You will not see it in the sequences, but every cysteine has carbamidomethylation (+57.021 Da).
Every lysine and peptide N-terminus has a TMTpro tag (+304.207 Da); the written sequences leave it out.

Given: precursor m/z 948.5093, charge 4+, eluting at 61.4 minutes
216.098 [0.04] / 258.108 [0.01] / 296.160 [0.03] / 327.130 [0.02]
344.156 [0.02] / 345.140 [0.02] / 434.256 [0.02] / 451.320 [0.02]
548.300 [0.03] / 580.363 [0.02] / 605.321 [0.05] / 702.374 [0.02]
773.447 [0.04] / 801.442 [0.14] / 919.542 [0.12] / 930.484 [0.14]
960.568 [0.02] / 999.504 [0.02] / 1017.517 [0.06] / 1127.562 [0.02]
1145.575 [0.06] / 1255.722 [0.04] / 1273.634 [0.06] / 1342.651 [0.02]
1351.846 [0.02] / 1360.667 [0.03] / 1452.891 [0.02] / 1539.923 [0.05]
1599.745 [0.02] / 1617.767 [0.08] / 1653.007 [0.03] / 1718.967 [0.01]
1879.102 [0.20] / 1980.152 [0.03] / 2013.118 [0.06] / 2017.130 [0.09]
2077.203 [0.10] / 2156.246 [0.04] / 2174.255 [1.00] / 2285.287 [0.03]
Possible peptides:
* ENGPVESQQSQEPPTPELSTKPLEEK [0.99]
Modifications: only the fixed ones | Precursor error: -0.3 ppm | Bonds covered: 21 of 25 | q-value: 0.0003 | Observed mass: 3790.008 Da
Annotation:
216.098 [0.04] [SQ internal] / 258.108 [0.01] [QE internal] / 296.160 [0.03] [PPT internal] / 327.130 [0.02] [ESQ-18 internal]
344.156 [0.02] [SQQ internal] / 345.140 [0.02] [ESQ internal] / 434.256 [0.02] [b1] / 451.320 [0.02] [y1]
548.300 [0.03] [b2] / 580.363 [0.02] [y2] / 605.321 [0.05] [b3] / 702.374 [0.02] [b4]
773.447 [0.04] [a5] / 801.442 [0.14] [b5] / 919.542 [0.12] [y5] / 930.484 [0.14] [b6]
960.568 [0.02] [PELSTK internal] / 999.504 [0.02] [b7-18] / 1017.517 [0.06] [b7] / 1127.562 [0.02] [b8-18]
1145.575 [0.06] [b8] / 1255.722 [0.04] [?] / 1273.634 [0.06] [b9] / 1342.651 [0.02] [b10-18]
1351.846 [0.02] [y6] / 1360.667 [0.03] [b10] / 1452.891 [0.02] [y7] / 1539.923 [0.05] [y8]
1599.745 [0.02] [b12-18] / 1617.767 [0.08] [b12] / 1653.007 [0.03] [y9] / 1718.967 [0.01] [?]
1879.102 [0.20] [y11] / 1980.152 [0.03] [y12] / 2013.118 [0.06] [?] / 2017.130 [0.09] [?]
2077.203 [0.10] [y13] / 2156.246 [0.04] [y14-18] / 2174.255 [1.00] [y14] / 2285.287 [0.03] [y15-18]

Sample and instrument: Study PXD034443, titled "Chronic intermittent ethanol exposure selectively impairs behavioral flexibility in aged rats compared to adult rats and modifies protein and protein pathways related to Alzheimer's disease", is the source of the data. The sample was taken from Rattus norvegicus. Conditions of this sample: material: hippocampus; time: aged (70 weeks old at start); tmt mix: ethanol gavage and water gavage rats; fraction: 15. Peptides were produced with trypsin as the protease. Source instrument: Q Exactive HF.